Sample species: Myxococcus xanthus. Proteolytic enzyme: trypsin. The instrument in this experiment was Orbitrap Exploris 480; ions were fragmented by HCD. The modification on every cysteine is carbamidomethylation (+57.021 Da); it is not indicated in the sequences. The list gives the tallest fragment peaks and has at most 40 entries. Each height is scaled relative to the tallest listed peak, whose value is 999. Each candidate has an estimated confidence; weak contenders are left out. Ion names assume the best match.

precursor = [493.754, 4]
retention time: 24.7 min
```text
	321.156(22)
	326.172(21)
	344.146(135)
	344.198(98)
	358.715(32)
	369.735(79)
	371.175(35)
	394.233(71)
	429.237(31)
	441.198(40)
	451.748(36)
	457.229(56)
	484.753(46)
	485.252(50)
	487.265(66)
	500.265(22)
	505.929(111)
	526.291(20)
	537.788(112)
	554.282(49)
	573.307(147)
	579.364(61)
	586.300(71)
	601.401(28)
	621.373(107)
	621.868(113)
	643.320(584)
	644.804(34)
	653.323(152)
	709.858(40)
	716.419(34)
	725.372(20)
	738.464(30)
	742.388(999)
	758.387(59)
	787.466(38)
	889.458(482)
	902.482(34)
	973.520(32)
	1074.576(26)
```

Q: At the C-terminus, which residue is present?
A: It is arginine (R).

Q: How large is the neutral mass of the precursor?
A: First m/z − 1.00728, then × 4: 1970.987 Da.

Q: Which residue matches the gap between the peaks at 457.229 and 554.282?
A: It works out to 97.053, which fits proline (P) (residue mass 97.053).

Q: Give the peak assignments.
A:
ion	m/z
y11²⁺	653.323
y10²⁺	573.307
b3	344.146
y9²⁺	537.788
y13³⁺	505.929
y6²⁺	394.233
y8²⁺	487.265
y4	579.364
y13²⁺	758.387
b4	457.229
internal AHYI	485.252
b5	554.282
y12²⁺	709.858
y6	787.466
y7²⁺	451.748
internal PLC	371.175
y7	902.482
y5	716.419
y11-NH3²⁺	644.804
y5²⁺	358.715
y8	973.520
a4	429.237
y9	1074.576
internal DIP	326.172
a5	526.291

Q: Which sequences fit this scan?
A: DLDIPLCATADAHYIKR 99%

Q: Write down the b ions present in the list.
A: b3, b4 and b5.

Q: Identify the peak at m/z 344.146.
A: m/z 344.146 corresponds to b3, i.e. the first 3 residues (DLD), charge 1+.